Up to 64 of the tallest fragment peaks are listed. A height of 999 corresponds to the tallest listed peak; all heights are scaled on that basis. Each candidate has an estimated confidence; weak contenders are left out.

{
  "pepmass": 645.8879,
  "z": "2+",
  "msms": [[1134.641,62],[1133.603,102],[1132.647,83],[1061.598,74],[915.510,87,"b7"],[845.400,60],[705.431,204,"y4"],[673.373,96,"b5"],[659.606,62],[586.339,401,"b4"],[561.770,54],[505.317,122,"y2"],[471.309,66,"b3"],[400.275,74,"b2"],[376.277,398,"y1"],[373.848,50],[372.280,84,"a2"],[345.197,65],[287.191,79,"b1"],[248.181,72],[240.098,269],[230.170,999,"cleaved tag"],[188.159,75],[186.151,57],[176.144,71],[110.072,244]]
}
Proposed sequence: (+229.16)-GIADSLEK(+229.16) (prob. 0.99)
Mods: a TMT 6/10/11-plex tag on the N-terminus and a TMT 6/10/11-plex tag on K8
Molecular formula: C51[13C]8H101N11[15N]2O18
Monoisotopic mass: 1289.7597 Da
Precursor error: +1.2 ppm
Share of listed intensity explained: 65%
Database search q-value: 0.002
Protein match: Nesprin-1 (SYNE1, Q8NF91)
Position in protein: 7681-7688
Species: Homo sapiens
Observed mass: 1289.761 Da

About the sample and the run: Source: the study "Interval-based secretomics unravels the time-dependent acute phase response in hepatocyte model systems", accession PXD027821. Source species: Homo sapiens. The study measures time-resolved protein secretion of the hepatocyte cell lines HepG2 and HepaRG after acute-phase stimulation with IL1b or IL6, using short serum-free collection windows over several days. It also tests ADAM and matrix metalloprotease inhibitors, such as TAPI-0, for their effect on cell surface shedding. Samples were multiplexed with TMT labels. Conditions of this sample: material: secretome (cell culture supernatant). The digest was prepared with trypsin. Instrument of acquisition: Q Exactive.